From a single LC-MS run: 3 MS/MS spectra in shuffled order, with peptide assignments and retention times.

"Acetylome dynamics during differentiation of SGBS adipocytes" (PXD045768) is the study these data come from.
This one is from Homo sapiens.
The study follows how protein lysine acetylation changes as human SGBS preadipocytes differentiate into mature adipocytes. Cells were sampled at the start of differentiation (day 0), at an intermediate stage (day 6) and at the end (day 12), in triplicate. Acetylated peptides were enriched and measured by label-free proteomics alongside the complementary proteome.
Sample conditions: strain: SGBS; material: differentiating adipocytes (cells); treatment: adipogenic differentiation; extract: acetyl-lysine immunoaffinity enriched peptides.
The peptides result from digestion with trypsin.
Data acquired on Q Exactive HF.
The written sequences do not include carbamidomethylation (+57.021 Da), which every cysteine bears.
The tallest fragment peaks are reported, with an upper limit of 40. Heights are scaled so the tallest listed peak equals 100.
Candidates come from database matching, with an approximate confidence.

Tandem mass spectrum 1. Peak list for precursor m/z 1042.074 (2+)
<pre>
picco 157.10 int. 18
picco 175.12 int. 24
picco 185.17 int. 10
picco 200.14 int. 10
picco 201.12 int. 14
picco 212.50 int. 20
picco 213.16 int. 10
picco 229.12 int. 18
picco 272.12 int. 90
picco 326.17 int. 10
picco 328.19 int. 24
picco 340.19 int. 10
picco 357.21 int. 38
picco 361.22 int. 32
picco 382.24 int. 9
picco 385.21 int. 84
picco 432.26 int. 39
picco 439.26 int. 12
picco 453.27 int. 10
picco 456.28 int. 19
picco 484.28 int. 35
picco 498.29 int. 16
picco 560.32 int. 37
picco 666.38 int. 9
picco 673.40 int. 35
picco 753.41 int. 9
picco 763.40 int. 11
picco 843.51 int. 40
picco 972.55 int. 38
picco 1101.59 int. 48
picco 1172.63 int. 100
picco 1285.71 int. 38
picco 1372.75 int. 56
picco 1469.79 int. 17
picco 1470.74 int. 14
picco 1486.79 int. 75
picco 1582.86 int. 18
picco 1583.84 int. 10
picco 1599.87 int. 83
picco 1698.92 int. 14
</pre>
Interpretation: GVDLVLNSLAEEK[+42.0106]LQASVR, probability 99%
Peak labels:
b2: 157.10
y1: 175.12
internal LV-CO: 185.17
internal SL: 201.12
internal LV: 213.16
internal DL: 229.12
b3: 272.12
internal VDL: 328.19
a4: 357.21
y3: 361.22
b4: 385.21
y4: 432.26
a5: 456.28
b5: 484.28
y5: 560.32
y6: 673.40
b14-H2O 2+: 753.41
y7: 843.51
y8: 972.55
y9: 1101.59
y10: 1172.63
y11: 1285.71
y12: 1372.75
y13: 1486.79
y14: 1599.87
Retention time: 101.3 min

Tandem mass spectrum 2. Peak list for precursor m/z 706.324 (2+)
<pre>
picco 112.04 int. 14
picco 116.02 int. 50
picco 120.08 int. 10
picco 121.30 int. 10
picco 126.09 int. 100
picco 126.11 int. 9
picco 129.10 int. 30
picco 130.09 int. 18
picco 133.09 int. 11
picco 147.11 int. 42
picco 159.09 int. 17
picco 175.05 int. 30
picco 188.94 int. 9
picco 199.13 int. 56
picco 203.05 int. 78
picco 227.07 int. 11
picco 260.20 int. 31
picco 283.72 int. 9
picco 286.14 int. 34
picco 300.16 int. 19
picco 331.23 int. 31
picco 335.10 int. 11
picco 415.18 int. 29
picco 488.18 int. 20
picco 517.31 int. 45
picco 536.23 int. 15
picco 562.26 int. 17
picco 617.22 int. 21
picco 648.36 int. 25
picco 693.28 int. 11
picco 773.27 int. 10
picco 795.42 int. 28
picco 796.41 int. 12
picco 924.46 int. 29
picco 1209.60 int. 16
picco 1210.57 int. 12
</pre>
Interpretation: [+42.0106]-CDK[+42.0106]EFMWALK, probability 99%
Peak labels:
Imm-F: 120.08
Imm-K(ac)-NH3: 126.09
y1-H2O: 129.10
y1-NH3: 130.09
y1: 147.11
Imm-W: 159.09
a1: 175.05
b1: 203.05
y2: 260.20
internal DK[+42.0106]: 286.14
internal K[+42.0106]E: 300.16
y3: 331.23
internal DK[+42.0106]E: 415.18
b3: 488.18
y4: 517.31
internal FMWA: 536.23
b4: 617.22
y5: 648.36
y6: 795.42
y7: 924.46
y9: 1209.60
Retention time: 102.6 min

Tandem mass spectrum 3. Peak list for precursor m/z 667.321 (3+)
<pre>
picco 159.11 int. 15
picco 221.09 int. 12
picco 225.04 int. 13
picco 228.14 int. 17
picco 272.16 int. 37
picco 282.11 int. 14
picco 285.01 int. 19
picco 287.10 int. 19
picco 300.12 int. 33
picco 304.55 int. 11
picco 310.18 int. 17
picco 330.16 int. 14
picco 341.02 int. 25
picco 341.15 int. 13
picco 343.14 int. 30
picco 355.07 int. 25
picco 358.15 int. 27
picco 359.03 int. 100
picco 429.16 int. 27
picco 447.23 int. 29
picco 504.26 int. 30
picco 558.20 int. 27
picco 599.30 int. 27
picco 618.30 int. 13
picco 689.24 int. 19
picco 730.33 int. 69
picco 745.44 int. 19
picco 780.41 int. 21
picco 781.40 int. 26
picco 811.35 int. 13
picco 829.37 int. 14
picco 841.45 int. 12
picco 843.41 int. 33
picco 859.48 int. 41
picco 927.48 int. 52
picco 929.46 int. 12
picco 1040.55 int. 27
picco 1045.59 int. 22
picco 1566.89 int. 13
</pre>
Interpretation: TK[+42.0106]PSDEEMLFIYGHYK, probability 95%
Peak labels:
b2: 272.16
internal PSD-H2O: 282.11
internal PSD: 300.12
y2: 310.18
internal PSDE: 429.16
y3: 447.23
y4: 504.26
internal PSDEE: 558.20
internal PSDEEM: 689.24
y6: 780.41
b7-H2O: 811.35
b7: 829.37
y7: 927.48
y8: 1040.55
Retention time: 71.1 min